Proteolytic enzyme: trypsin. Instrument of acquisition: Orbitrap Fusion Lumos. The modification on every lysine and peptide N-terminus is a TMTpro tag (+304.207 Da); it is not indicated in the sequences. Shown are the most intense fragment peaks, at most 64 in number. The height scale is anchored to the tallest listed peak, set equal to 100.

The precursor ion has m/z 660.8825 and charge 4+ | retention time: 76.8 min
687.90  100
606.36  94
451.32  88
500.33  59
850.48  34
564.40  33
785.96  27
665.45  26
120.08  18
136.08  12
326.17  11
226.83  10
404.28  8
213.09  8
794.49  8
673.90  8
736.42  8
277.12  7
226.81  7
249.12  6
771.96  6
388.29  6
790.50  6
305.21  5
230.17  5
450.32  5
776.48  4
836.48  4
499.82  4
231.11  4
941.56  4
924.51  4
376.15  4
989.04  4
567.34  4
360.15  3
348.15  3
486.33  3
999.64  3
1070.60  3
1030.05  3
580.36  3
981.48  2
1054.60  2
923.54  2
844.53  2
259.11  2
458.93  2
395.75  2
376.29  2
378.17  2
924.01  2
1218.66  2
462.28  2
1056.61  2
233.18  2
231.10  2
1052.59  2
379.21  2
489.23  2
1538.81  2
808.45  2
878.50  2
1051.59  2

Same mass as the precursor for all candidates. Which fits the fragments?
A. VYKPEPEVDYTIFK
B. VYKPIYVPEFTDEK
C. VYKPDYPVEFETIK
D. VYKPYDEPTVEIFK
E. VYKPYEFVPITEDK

VYKPDYPVEFETIK, listed as C. Tally of matched b and y ions: 5 for A, 6 for B, 16 for C, 6 for D and 5 for E.

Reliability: very strong
Fragment assignments: 687.90 b6^2, 606.36 b5^2, 451.32 y1, 500.33 b3^2, 850.48 b9^2, 564.40 y2, 785.96 b8^2, 665.45 y3, 120.08 Imm-F, 136.08 Imm-Y, 326.17 int(PVE), 404.28 b1, 213.09 int(PD), 794.49 y4, 736.42 b7^2, 277.12 int(EF), 249.12 int(EF-CO), 305.21 intact tag, 776.48 y4-H2O, 941.56 y5, 924.51 b10^2 iso1, 376.15 int(PDY), 567.34 b2, 360.15 int(FET-H2O), 999.64 b3, 1070.60 y6, 1030.05 b12-H2O^2, 923.54 y5-H2O, 259.11 int(EF-H2O), 376.29 a1, 378.17 int(FET), 924.01 b10^2, 462.28 y5-H2O^2, 231.10 int(ET), 1052.59 y6-H2O, 489.23 int(YPVE), 808.45 int(YKPD)